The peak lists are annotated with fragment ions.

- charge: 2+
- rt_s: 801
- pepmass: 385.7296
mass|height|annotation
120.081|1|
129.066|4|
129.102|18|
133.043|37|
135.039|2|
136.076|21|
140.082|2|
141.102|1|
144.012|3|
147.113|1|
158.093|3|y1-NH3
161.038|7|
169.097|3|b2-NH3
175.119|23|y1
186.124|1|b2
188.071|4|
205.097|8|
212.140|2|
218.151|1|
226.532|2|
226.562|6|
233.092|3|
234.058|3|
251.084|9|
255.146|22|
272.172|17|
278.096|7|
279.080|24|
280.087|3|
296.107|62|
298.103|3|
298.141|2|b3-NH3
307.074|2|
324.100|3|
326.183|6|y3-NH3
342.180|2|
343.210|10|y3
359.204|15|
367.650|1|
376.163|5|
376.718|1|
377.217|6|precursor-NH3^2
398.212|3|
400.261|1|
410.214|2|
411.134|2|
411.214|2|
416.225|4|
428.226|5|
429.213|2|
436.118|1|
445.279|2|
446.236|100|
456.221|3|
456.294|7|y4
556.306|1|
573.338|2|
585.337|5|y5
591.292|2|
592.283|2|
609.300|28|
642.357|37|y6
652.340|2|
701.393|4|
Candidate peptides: {"KGEIPAR": "90%", "KGEIAPR": "10%"}
Two adjacent residues could be the other way round.
Modified residues: none | Theoretical neutral mass: 769.4446 Da | Share of listed intensity explained: 18% | Backbone bonds with an ion: 5 of 6 | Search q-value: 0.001 | Protein: Amidohydrolase, imidazolonepropionase (Ferpe_0662, H9UB97) | Protein positions: 215-221 | Protein's organism: Fervidobacterium pennivorans | Neutral mass: 769.445 Da

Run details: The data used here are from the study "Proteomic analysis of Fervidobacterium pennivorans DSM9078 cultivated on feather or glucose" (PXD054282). The specimen is from Fervidobacterium pennivorans DSM 9078. Sample conditions: strain: DSM 9078; genome: CP003260. Digested with trypsin. Instrument of acquisition: Orbitrap Exploris 480.